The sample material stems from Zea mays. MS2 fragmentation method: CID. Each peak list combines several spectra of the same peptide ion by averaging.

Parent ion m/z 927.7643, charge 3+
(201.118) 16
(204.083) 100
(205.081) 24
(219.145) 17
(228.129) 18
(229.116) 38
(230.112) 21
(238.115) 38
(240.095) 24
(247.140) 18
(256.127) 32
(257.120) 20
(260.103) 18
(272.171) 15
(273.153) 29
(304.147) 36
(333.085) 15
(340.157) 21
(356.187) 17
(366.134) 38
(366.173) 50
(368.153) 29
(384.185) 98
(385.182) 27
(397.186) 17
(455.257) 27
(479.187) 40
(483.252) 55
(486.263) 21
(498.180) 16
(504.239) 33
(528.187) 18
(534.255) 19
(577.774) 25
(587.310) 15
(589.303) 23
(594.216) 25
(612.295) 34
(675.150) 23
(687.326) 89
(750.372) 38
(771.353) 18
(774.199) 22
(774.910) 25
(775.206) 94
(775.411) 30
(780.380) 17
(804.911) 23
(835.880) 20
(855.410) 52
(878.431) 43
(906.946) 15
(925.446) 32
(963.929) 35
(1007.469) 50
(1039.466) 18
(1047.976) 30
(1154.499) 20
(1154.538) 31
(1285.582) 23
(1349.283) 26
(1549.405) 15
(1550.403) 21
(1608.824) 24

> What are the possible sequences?
TRVETYQEFMQQQEQPAPGTQVEG (prob. 99%)

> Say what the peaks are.
205.081 y2; 304.147 y3; 687.326 y7; 855.410 y9; 486.263 b4; 587.310 b5; 750.372 b6; 878.431 b7; 1007.469 b8; 504.239 b8++; 1154.538 b9; 577.774 b9++; 1285.582 b10; 771.353 b12++; 963.929 b15++; 1047.976 b17++; 1039.466 b17-NH3++; 238.115 internal-PGT-H2O; 256.127 internal-PGT; 384.185 internal-PGTQ; 385.182 internal-QQQ; 483.252 internal-PGTQV; 612.295 internal-PGTQVE

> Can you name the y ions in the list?
y2, y3, y7 and y9.